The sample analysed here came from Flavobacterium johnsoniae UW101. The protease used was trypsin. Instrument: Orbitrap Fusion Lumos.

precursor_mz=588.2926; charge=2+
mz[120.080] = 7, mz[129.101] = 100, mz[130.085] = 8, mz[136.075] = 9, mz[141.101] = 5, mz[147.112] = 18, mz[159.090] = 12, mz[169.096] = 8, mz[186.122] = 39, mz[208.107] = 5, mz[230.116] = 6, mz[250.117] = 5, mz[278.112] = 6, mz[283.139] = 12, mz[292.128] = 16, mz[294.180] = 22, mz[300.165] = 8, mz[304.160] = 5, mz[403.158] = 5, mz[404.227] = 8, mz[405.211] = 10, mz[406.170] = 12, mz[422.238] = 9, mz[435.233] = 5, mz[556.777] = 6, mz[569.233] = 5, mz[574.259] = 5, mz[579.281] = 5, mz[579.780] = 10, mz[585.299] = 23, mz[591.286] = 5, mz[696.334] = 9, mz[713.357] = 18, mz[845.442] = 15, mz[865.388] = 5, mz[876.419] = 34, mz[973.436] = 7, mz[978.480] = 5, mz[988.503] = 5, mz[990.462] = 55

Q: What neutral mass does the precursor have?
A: 1174.571 Da, i.e. (m/z − 1.00728) × 2.

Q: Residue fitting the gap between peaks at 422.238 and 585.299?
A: Delta = 163.061; match: tyrosine (Y) (residue mass 163.063).

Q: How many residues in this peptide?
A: It has 9 residues.

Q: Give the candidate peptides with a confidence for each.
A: GKNYQYQFK [0.99]

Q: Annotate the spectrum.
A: 129.101 [y1-H2O] | 990.462 [y7] | 186.122 [b2] | 876.419 [y6] | 585.299 [y4] | 294.180 [y2] | 713.357 [y5] | 147.112 [y1] | 292.128 [internal-YQ] | 406.170 [internal-NYQ] | 283.139 [b3-NH3] | 405.211 [y3-NH3] | 579.780 [prec-NH3²⁺] | 696.334 [y5-NH3] | 422.238 [y3] | 136.075 [immonium Y] | 300.165 [b3] | 404.227 [y3-H2O] | 130.085 [y1-NH3] | 169.096 [b2-NH3] | 120.080 [immonium F] | 973.436 [y7-NH3] | 278.112 [internal-NY] | 574.259 [b5-NH3] | 569.233 [internal-NYQY] | 591.286 [b5] | 250.117 [internal-NY-CO]